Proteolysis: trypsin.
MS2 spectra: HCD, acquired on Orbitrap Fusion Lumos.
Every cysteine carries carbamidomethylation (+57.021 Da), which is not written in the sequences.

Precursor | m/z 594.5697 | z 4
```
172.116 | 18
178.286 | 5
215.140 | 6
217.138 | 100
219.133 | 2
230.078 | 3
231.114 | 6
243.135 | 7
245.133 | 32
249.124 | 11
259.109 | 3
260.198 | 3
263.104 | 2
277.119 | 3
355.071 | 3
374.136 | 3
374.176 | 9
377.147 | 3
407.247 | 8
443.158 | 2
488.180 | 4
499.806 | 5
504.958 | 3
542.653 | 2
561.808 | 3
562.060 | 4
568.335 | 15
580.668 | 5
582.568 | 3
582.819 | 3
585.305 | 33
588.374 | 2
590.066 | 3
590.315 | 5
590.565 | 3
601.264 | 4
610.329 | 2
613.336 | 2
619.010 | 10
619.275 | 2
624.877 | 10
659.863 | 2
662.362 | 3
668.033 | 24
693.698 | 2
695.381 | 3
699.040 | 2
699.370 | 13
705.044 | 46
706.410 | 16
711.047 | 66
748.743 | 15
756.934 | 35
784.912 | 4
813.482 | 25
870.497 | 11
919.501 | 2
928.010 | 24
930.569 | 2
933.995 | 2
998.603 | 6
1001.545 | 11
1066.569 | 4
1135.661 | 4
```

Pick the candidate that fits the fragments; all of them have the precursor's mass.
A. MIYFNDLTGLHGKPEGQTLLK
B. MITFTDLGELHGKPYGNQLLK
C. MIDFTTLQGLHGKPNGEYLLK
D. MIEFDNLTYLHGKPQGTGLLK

The answer is D.

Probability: 99%
What each peak is:
215.140,int. LT
217.138,a2
230.078,int. DN
243.135,int. IE
245.133,b2
249.124,int. EF-CO
259.109,int. EF-H2O
260.198,y2
263.104,int. FD
277.119,int. EF
374.176,b3
377.147,int. FDN
407.247,y8++
499.806,y10++
504.958,y14+++
542.653,y15+++
561.808,y20++++
562.060,y20++++ 13C
568.335,y11++
580.668,y16+++
588.374,y6
590.066,prec-H2O++++
590.315,prec-NH3++++
590.565,prec-NH3++++ 13C
619.010,y17+++
624.877,y12++
668.033,y18+++
706.410,y13++
711.047,y19+++
748.743,y20+++
756.934,y14++
813.482,y8
870.497,y16++
919.501,y17-NH3++
928.010,y17++
998.603,y10
1001.545,y18++
1135.661,y11